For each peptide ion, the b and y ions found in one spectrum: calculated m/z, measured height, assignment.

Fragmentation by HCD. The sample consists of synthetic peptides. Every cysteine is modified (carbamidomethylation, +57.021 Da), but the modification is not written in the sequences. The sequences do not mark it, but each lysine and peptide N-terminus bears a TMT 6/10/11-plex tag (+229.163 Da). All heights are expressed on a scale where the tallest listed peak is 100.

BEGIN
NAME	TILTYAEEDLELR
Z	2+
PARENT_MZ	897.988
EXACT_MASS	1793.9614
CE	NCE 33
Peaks
peak 175.119 44 "y1+"
peak 288.203 77 "y2+"
peak 331.218 61 "b1+"
peak 417.246 3 "y3+"
peak 444.302 60 "b2+"
peak 530.330 100 "y4+"
peak 557.386 53 "b3+"
peak 645.357 21 "y5+"
peak 658.434 37 "b4+"
peak 774.399 17 "y6+"
peak 821.497 29 "b5+"
peak 892.534 25 "b6+"
peak 903.442 11 "y7+"
peak 974.479 23 "y8+"
peak 1021.577 15 "b7+"
peak 1137.542 27 "y9+"
peak 1150.619 12 "b8+"
peak 1238.590 42 "y10+"
peak 1265.646 59 "b9+"
peak 1351.674 45 "y11+"
peak 1378.730 11 "b10+"
peak 1464.758 35 "y12+"
peak 1507.773 18 "b11+"
END

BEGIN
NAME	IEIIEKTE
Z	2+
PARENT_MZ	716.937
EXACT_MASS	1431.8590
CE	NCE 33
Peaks
peak 343.254 95 "b1+"
peak 472.297 100 "b2+"
peak 585.381 58 "b3+"
peak 592.886 68 "b6++"
peak 606.366 55 "y3+"
peak 643.410 53 "b7++"
peak 698.465 49 "b4+"
peak 735.409 52 "y4+"
peak 827.508 41 "b5+"
peak 848.493 61 "y5+"
peak 961.577 44 "y6+"
peak 1090.619 70 "y7+"
END

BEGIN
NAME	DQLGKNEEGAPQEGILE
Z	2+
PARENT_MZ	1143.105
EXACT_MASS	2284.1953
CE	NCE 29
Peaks
peak 261.145 11 "y2+"
peak 345.197 35 "b1+"
peak 473.256 13 "b2+"
peak 560.293 5 "y5+"
peak 586.340 11 "b3+"
peak 643.361 5 "b4+"
peak 686.877 23 "b8++"
peak 688.351 1 "y6+"
peak 715.388 19 "b9++"
peak 750.907 65 "b10++"
peak 785.404 39 "y7+"
peak 799.433 8 "b11++"
peak 856.441 4 "y8+"
peak 863.462 33 "b12++"
peak 913.463 1 "y9+"
peak 927.984 53 "b13++"
peak 956.494 100 "b14++"
peak 1000.619 6 "b5+"
peak 1013.036 72 "b15++"
peak 1069.578 41 "b16++"
peak 1114.662 6 "b6+"
peak 1243.705 8 "b7+"
peak 1372.747 10 "b8+"
peak 1429.769 10 "b9+"
peak 1500.806 32 "b10+"
END

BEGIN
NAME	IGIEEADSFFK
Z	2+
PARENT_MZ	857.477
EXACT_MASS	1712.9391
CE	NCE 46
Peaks
peak 343.254 58 "b1+"
peak 376.276 47 "y1+"
peak 400.276 100 "b2+"
peak 513.360 33 "b3+"
peak 523.344 31 "y2+"
peak 642.402 36 "b4+"
peak 670.413 10 "y3+"
peak 757.445 22 "y4+"
peak 771.445 25 "b5+"
peak 842.482 6 "b6+"
peak 872.472 4 "y5+"
peak 943.509 4 "y6+"
peak 957.509 29 "b7+"
peak 1044.541 7 "b8+"
peak 1072.551 2 "y7+"
peak 1191.609 1 "b9+"
peak 1201.594 1 "y8+"
peak 1371.699 1 "y10+"
END

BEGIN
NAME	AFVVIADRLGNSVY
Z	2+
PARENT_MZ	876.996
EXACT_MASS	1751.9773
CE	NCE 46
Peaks
peak 182.081 5 "y1+"
peak 281.150 2 "y2+"
peak 301.207 100 "b1+"
peak 448.276 85 "b2+"
peak 547.344 71 "b3+"
peak 551.335 1 "b8++"
peak 646.413 67 "b4+"
peak 759.497 19 "b5+"
peak 808.431 22 "y7+"
peak 830.534 5 "b6+"
peak 923.458 2 "y8+"
peak 945.561 8 "b7+"
peak 994.495 3 "y9+"
peak 1107.579 3 "y10+"
peak 1206.648 4 "y11+"
peak 1305.716 2 "y12+"
peak 1452.785 1 "y13+"
END

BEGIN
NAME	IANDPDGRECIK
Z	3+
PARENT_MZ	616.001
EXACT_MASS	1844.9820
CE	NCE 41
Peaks
peak 343.254 24 "b1+"
peak 376.276 36 "y1+"
peak 414.291 13 "b2+"
peak 467.771 2 "y5++"
peak 489.360 13 "y2+"
peak 496.281 100 "y6++"
peak 528.334 15 "b3+"
peak 534.785 1 "b8++"
peak 553.795 2 "y7++"
peak 602.321 73 "y8++"
peak 643.361 91 "b4+"
peak 649.390 16 "y3+"
peak 659.835 1 "y9++"
peak 716.856 1 "y10++"
peak 752.375 5 "y11++"
peak 778.433 14 "y4+"
peak 855.441 16 "b6+"
peak 912.462 3 "b7+"
peak 991.556 2 "y6+"
peak 1106.583 1 "y7+"
peak 1203.635 3 "y8+"
END

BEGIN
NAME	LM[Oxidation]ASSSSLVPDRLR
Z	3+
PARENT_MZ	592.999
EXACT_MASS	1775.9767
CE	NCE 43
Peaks
peak 175.119 91 "y1+"
peak 222.656 100 "y3++"
peak 280.169 3 "y4++"
peak 288.203 45 "y2+"
peak 328.696 74 "y5++"
peak 343.254 45 "b1+"
peak 378.230 20 "y6++"
peak 434.772 9 "y7++"
peak 444.304 61 "y3+"
peak 478.288 18 "y8++"
peak 490.290 21 "b2+"
peak 521.804 14 "y9++"
peak 559.331 6 "y4+"
peak 561.327 27 "b3+"
peak 565.320 21 "y10++"
peak 608.836 12 "y11++"
peak 644.354 27 "y12++"
peak 648.359 18 "b4+"
peak 656.384 70 "y5+"
peak 735.391 14 "b5+"
peak 745.398 3 "b12++"
peak 755.452 14 "y6+"
peak 822.423 11 "b6+"
peak 868.536 3 "y7+"
peak 909.455 23 "b7+"
peak 955.568 5 "y8+"
peak 1022.539 6 "b8+"
END

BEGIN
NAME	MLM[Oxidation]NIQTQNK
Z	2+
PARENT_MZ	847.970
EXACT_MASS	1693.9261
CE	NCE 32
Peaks
peak 361.211 11 "b1+"
peak 376.276 5 "y1+"
peak 474.295 9 "b2+"
peak 490.319 6 "y2+"
peak 618.377 6 "y3+"
peak 621.330 2 "b3+"
peak 719.425 10 "y4+"
peak 735.373 5 "b4+"
peak 847.484 54 "y5+"
peak 848.457 100 "b5+"
peak 960.568 6 "y6+"
peak 976.516 5 "b6+"
peak 1074.610 8 "y7+"
peak 1077.563 2 "b7+"
peak 1205.622 2 "b8+"
peak 1221.646 3 "y8+"
peak 1319.665 2 "b9+"
peak 1334.730 3 "y9+"
END

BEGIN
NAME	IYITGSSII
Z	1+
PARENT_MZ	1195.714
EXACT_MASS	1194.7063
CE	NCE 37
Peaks
peak 343.254 84 "b1+"
peak 506.318 100 "b2+"
peak 619.402 31 "b3+"
peak 720.449 14 "b4+"
peak 777.471 11 "b5+"
peak 864.503 12 "b6+"
peak 951.535 7 "b7+"
peak 1064.619 1 "b8+"
END

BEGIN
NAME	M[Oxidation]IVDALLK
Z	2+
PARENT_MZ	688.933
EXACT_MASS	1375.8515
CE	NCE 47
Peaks
peak 376.276 100 "y1+"
peak 377.206 34 "b1+"
peak 489.360 47 "y2+"
peak 490.290 6 "b2+"
peak 589.358 1 "b3+"
peak 602.444 20 "y3+"
peak 673.481 42 "y4+"
peak 704.385 6 "b4+"
peak 775.422 3 "b5+"
peak 788.508 15 "y5+"
peak 887.576 9 "y6+"
peak 1000.660 3 "y7+"
END

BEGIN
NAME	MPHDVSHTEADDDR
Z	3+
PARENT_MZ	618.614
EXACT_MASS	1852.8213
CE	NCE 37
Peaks
peak 175.119 69 "y1+"
peak 290.146 84 "y2+"
peak 298.165 22 "b3++"
peak 355.678 100 "b4++"
peak 361.211 43 "b1+"
peak 405.173 20 "y3+"
peak 448.729 12 "b6++"
peak 479.697 12 "y8++"
peak 572.747 9 "y10++"
peak 591.237 22 "y5+"
peak 595.322 16 "b3+"
peak 710.349 57 "b4+"
peak 720.279 28 "y6+"
peak 747.316 8 "y13++"
peak 782.849 9 "b12++"
peak 809.418 20 "b5+"
peak 821.327 71 "y7+"
peak 840.362 9 "b13++"
peak 896.450 27 "b6+"
peak 958.386 21 "y8+"
peak 1045.418 18 "y9+"
END

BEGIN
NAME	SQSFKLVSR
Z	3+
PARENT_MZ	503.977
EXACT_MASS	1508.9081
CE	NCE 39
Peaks
peak 175.119 100 "y1+"
peak 262.151 15 "y2+"
peak 317.202 11 "b1+"
peak 416.284 3 "y5++"
peak 445.261 12 "b2+"
peak 474.303 7 "y4+"
peak 489.819 6 "y6++"
peak 518.813 100 "b5++"
peak 532.293 14 "b3+"
peak 533.335 11 "y7++"
peak 575.355 57 "b6++"
peak 597.364 11 "y8++"
peak 624.889 33 "b7++"
peak 668.405 41 "b8++"
peak 1065.662 1 "y7+"
END

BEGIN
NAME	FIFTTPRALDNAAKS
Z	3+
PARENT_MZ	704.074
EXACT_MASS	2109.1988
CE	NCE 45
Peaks
peak 377.239 100 "b1+"
peak 463.308 29 "y2+"
peak 490.323 61 "b2+"
peak 534.345 23 "y3+"
peak 546.824 8 "b7++"
peak 605.382 14 "y4+"
peak 636.367 4 "y10++"
peak 637.391 34 "b3+"
peak 696.398 13 "b10++"
peak 719.425 22 "y5+"
peak 737.415 1 "y12++"
peak 738.439 21 "b4+"
peak 753.419 4 "b11++"
peak 788.938 3 "b12++"
peak 810.949 3 "y13++"
peak 824.456 2 "b13++"
peak 834.452 10 "y6+"
peak 839.486 17 "b5+"
peak 867.491 3 "y14++"
peak 947.536 4 "y7+"
peak 1018.573 5 "y8+"
peak 1391.788 2 "b10+"
END

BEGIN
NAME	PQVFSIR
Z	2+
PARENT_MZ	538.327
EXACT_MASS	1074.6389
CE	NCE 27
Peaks
peak 175.119 100 "y1+"
peak 288.203 6 "y2+"
peak 455.282 9 "b2+"
peak 522.303 9 "y4+"
peak 554.350 26 "b3+"
peak 621.372 7 "y5+"
peak 701.418 19 "b4+"
peak 749.430 2 "y6+"
peak 788.450 31 "b5+"
peak 901.534 24 "b6+"
END